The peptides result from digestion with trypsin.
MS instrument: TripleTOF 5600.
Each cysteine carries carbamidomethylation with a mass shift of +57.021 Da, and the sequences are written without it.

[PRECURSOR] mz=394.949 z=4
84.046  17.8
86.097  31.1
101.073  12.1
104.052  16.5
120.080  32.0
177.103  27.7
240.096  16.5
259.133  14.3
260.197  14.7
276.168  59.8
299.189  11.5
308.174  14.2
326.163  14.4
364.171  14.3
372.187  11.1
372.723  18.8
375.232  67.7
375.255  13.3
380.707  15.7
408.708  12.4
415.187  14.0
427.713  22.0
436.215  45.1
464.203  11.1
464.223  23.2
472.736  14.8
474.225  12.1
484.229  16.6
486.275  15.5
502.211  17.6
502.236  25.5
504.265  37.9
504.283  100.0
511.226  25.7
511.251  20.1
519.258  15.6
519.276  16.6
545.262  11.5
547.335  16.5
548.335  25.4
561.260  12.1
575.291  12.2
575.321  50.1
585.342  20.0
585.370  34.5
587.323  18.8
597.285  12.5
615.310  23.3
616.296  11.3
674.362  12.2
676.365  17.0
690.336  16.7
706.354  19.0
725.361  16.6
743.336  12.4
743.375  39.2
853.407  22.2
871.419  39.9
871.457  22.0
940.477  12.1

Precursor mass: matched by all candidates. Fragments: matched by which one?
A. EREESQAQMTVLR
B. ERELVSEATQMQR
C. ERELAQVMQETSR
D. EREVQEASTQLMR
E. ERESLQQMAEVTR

E

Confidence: 99%
Peak annotations: y2 = 276.168; y3 = 375.232; y4 = 504.283; y5 = 575.321; y6 = 706.354; b3 = 415.187; b4 = 502.236; b5 = 615.310; b6 = 743.375; b6(2+) = 372.187; b7 = 871.419; b7(2+) = 436.215; y4-18 = 486.275; y7-18(2+) = 408.708; y8-18(2+) = 472.736; b6-18 = 725.361; b7-18 = 853.407; imm(L/I) = 86.097; imm(M) = 104.052